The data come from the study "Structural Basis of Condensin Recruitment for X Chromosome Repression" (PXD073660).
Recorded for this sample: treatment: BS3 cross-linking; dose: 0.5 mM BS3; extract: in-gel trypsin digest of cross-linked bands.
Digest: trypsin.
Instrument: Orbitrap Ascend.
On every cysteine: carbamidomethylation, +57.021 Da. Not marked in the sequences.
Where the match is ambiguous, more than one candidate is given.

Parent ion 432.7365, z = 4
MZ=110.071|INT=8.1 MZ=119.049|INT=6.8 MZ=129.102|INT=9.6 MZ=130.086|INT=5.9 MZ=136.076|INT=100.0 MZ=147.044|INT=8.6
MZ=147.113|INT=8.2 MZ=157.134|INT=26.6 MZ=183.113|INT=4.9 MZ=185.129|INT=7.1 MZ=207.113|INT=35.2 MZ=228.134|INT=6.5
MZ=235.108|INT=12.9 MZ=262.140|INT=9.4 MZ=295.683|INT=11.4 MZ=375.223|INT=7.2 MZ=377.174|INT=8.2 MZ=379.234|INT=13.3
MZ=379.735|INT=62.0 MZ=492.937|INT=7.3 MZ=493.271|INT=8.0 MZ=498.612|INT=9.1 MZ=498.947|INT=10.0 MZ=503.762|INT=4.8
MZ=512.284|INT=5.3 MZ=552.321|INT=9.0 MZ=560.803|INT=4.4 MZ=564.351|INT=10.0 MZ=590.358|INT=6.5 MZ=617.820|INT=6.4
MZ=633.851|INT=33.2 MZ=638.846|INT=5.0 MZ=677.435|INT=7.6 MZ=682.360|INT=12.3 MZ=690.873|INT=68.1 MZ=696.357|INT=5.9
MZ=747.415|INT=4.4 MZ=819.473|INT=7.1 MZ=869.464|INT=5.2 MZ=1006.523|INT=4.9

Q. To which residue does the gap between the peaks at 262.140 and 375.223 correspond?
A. The gap equals 113.083 and corresponds to leucine or isoleucine (L/I), which has a residue mass of 113.084.

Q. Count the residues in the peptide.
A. 14 residues long.

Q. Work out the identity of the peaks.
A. 147.113 = y1 +K; 262.140 = y2 +D; 375.223 = y3 +I; 512.284 = y4 +H; 819.473 = y7 +PPL; 552.321 = y9(2+) +QR; 633.851 = y10(2+) +Y; 690.873 = y11(2+) +N; 747.415 = y12(2+) +L; 498.612 = y12(3+); 235.108 = b2 +YA; 503.762 = b8(2+); 129.102 = y1-H2O; 130.086 = y1-NH3; 682.360 = y11-NH3(2+); 207.113 = a2; 157.134 = int AL-CO; 185.129 = int AL; 228.134 = int LN; 110.071 = imm H; 136.076 = imm Y; 498.947 = y12(3+) iso1

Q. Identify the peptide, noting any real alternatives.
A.
1) YALNYQRPPLHIDK, 0.99

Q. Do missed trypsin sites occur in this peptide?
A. None present.

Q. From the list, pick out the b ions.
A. b2 and b8.